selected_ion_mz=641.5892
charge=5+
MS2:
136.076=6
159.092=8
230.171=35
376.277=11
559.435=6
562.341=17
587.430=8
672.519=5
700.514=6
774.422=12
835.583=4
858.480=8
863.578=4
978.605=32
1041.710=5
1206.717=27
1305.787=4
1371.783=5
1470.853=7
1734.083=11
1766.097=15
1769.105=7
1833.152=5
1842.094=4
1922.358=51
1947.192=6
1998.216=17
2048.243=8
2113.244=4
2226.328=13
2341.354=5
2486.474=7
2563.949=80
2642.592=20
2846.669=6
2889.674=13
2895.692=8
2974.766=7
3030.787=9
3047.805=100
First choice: [+229.1629]-K[+229.1629]LYDIDVAK[+229.1629]VNTLIRPDGEK[+229.1629]
Certainty: 0.99
Next best: none in contention
Modified residues: a TMT 6/10/11-plex tag on the N-terminus, a TMT 6/10/11-plex tag on K1, a TMT 6/10/11-plex tag on K9 and a TMT 6/10/11-plex tag on K20; Chemical formula: C134[13C]16H251N31[15N]4O40; Calculated monoisotopic mass: 3202.9101 Da; Matched intensity: 46%; Cleavages seen: 14 of 19; Protein: Large ribosomal subunit protein uL23 (RPL23A, P62750); Position in protein: 115-134; Taxon: Homo sapiens; Neutral mass: 3202.910 Da; Order taken from the database: A8-K9, L13-R15, P16-D17, G18-E19
Fragment annotation:
136.076 → Y immonium
230.171 → intact tag
376.277 → y1
559.435 → a1
562.341 → y3
587.430 → b1
672.519 → a2
700.514 → b2
774.422 → y5
835.583 → a3
863.578 → b3
978.605 → b4
1206.717 → b6
1305.787 → b7
1371.783 → y10
1470.853 → y11
1734.083 → b9
1833.152 → b10
1947.192 → b11
1998.216 → y14
2048.243 → b12
2113.244 → y15
2226.328 → y16
2341.354 → y17
2642.592 → b17

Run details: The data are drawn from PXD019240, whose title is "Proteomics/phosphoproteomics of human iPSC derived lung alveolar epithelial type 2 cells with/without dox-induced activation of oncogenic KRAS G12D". Sample origin: Homo sapiens. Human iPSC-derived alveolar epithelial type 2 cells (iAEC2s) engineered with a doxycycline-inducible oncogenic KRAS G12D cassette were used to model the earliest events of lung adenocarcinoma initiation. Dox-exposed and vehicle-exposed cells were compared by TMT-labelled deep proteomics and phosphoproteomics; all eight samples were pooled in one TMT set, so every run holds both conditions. Sample conditions: strain: iPSC line with NKX2-1 GFP and SFTPC tdTomato reporters; material: iPSC-derived alveolar epithelial type 2 cells; genotype: doxycycline-inducible KRAS G12D in AAVS1; extract: whole proteome; tmt mix: doxycycline vs vehicle. Digested with trypsin. Measurements were performed with Q Exactive HF-X as the instrument. Fragment m/z values are singly charged equivalents where a charge could be assigned, and as recorded otherwise.